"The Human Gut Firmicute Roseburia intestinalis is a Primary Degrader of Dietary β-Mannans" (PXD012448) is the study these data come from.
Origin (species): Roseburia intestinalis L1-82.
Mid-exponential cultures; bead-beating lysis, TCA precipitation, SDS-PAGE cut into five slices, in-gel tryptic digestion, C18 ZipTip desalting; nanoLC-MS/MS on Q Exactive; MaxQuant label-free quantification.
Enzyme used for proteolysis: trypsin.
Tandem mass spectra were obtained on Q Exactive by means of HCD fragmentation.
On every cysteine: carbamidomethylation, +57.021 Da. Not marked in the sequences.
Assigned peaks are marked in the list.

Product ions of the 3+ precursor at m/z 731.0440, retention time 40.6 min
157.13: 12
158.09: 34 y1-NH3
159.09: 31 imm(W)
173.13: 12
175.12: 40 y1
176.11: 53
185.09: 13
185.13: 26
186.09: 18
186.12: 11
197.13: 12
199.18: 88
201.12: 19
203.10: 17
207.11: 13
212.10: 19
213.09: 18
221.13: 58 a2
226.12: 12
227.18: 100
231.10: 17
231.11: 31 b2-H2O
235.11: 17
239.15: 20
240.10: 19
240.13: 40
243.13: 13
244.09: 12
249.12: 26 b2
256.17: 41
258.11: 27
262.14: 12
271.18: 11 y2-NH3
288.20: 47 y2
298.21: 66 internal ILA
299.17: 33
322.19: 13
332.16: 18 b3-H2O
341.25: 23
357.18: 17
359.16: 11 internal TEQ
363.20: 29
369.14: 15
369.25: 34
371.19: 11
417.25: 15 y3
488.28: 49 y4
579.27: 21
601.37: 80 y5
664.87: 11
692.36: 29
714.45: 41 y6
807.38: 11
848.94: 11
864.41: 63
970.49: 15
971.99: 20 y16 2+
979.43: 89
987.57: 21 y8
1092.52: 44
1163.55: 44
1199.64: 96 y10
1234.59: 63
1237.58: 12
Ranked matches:
- FTTEQEQKPDSWILAELR (confidence 99%)
Modified residues: none | Chemical formula: C98H151N25O32 | Error: +6.6 ppm | Matched intensity: 36% | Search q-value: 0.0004 | Order not fixed by the main ion series: F1-T2, T3-K8, P9-D10, S11-W12